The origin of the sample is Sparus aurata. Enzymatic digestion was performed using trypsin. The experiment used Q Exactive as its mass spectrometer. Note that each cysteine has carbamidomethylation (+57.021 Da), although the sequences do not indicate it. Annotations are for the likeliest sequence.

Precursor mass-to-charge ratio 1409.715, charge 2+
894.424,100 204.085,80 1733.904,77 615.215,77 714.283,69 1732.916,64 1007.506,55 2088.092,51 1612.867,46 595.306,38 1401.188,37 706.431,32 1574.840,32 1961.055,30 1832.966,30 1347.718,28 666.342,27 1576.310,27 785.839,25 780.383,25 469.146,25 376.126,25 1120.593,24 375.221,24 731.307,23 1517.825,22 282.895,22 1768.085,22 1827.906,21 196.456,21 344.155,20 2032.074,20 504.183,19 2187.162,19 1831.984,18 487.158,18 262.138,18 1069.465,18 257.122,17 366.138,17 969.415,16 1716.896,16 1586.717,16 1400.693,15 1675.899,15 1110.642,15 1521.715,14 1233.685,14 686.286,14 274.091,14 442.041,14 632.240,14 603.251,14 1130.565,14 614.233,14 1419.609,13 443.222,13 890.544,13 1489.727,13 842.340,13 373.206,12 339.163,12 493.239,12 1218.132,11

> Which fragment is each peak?
262.138: y2; 375.221: y3; 595.306: y5; 666.342: y6; 780.383: y7; 894.424: y8; 1007.506: y9; 1120.593: y10; 1233.685: y11; 1347.718: y12; 1517.825: y14; 1574.840: y15; 1675.899: y16; 1732.916: y17; 1831.984: y18; 2088.092: y21; 2187.162: y22; 376.126: b3; 504.183: b4; 632.240: b5; 731.307: b6; 487.158: b4-17; 614.233: b5-18; 615.215: b5-17; 714.283: b6-17; 842.340: b8-17; 969.415: b9-18; 1069.465: b10-17; 1400.693: parent-18^2; 1401.188: parent-17^2; 257.122: int(QQ); 344.155: int(SQQ); 443.222: int(SQQV)

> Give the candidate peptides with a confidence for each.
QCSQQVGAQVGTGGLNLLINNAGYLDK (high)

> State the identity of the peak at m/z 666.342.
Assignment for m/z 666.342: y6, i.e. the last 6 residues (AGYLDK), charge 1+.

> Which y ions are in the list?
y2, y3, y5, y6, y7, y8, y9, y10, y11, y12, y14, y15, y16, y17, y18, y21 and y22.